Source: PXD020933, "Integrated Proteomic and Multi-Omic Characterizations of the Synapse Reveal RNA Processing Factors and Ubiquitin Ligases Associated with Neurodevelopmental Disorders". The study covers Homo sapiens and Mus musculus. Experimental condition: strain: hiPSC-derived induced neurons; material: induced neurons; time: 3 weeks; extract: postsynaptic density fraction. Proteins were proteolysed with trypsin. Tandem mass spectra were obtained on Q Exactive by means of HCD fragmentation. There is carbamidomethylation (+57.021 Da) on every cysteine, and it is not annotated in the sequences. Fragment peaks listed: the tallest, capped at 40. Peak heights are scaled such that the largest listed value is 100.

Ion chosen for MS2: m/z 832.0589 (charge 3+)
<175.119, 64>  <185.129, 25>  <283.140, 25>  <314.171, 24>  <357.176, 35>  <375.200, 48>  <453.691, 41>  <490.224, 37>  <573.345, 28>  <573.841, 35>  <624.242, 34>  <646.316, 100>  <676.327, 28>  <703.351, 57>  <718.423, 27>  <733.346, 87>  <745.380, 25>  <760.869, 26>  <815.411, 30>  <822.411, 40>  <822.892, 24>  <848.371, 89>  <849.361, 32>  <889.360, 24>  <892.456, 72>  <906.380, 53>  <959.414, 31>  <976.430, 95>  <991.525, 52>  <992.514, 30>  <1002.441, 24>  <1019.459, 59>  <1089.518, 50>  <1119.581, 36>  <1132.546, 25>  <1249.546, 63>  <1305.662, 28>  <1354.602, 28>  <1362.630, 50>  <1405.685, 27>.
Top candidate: AYM[+15.9949]QNPNAIILCIQDGSVDAER
Assignment confidence: 90%
PTMs: oxidation on M3
Formula: C104H168N30O37S2
Monoisotopic mass: 2493.1628 Da
Precursor mass error: -3.2 ppm
Matched intensity: 55%
Peak assignments: y1 at 175.119; y3 at 375.200; y4 at 490.224; y6 at 676.327; y7 at 733.346; y8 at 848.371; y9 at 976.430; y10 at 1089.518; y11 at 1249.546; y12 at 1362.630; b5 at 624.242; b8 at 906.380; b9 at 1019.459; b10 at 1132.546; y9-NH3 at 959.414; b8-NH3 at 889.360; b9-NH3 at 1002.441; int. AI at 185.129; int. PNA at 283.140; int. IQD at 357.176